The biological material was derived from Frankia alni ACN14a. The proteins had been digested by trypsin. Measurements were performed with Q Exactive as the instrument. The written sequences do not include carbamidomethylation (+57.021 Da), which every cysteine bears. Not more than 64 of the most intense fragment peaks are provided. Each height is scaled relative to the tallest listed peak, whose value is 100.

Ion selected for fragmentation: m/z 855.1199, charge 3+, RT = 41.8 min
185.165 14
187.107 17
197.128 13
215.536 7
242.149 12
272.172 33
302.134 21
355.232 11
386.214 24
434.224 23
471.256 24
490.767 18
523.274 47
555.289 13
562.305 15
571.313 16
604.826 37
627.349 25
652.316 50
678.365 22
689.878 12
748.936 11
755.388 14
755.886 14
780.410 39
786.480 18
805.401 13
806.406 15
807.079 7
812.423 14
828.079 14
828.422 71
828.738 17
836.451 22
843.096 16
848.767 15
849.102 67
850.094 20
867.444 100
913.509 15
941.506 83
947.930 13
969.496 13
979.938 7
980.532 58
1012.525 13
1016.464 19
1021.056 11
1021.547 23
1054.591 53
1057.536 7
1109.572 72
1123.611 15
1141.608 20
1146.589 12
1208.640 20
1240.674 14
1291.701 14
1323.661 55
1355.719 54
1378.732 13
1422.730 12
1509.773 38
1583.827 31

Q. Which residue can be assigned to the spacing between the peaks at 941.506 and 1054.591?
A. Gap of 113.085 observed, consistent with residue mass 113.084 for leucine or isoleucine (L/I).

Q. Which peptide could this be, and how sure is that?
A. LERLDSNIISVDVELSKEHNPR
Reliability: 99%

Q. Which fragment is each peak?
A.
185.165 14 ?
187.107 17 internal-SV
197.128 13 ?
215.536 7 ?
242.149 12 ?
272.172 33 y2
302.134 21 internal-SVD
355.232 11 ?
386.214 24 y3
434.224 23 y7++
471.256 24 b8++
490.767 18 y8++
523.274 47 y4
555.289 13 y9++
562.305 15 b10-H2O++
571.313 16 b10++
604.826 37 y10++
627.349 25 b5
652.316 50 y5
678.365 22 b12++
689.878 12 ?
748.936 11 ?
755.388 14 y13++
755.886 14 y13++ iso1
780.410 39 y6
786.480 18 ?
805.401 13 ?
806.406 15 ?
807.079 7 ?
812.423 14 ?
828.079 14 ?
828.422 71 b7
828.738 17 ?
836.451 22 ?
843.096 16 ?
848.767 15 ?
849.102 67 ?
850.094 20 ?
867.444 100 y7
913.509 15 a8
941.506 83 b8
947.930 13 ?
969.496 13 ?
979.938 7 ?
980.532 58 y8
1012.525 13 b18-NH3++
1016.464 19 ?
1021.056 11 b18++
1021.547 23 ?
1054.591 53 b9
1057.536 7 ?
1109.572 72 y9
1123.611 15 b10-H2O
1141.608 20 ?
1146.589 12 b20++
1208.640 20 y10
1240.674 14 ?
1291.701 14 ?
1323.661 55 y11
1355.719 54 b12
1378.732 13 ?
1422.730 12 y12
1509.773 38 y13
1583.827 31 b14

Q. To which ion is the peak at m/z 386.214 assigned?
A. That's y3 at m/z 386.214, in other words the last 3 residues (NPR), charge 1+.

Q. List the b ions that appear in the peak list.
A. b5, b7, b8, b9, b10, b12, b14, b18 and b20.

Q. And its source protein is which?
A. Ribosome hibernation promoting factor (hpf, Q0RR58), residues 30 to 51.

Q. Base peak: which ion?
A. m/z 867.444 is y7: the last 7 residues (SKEHNPR), charge 1+.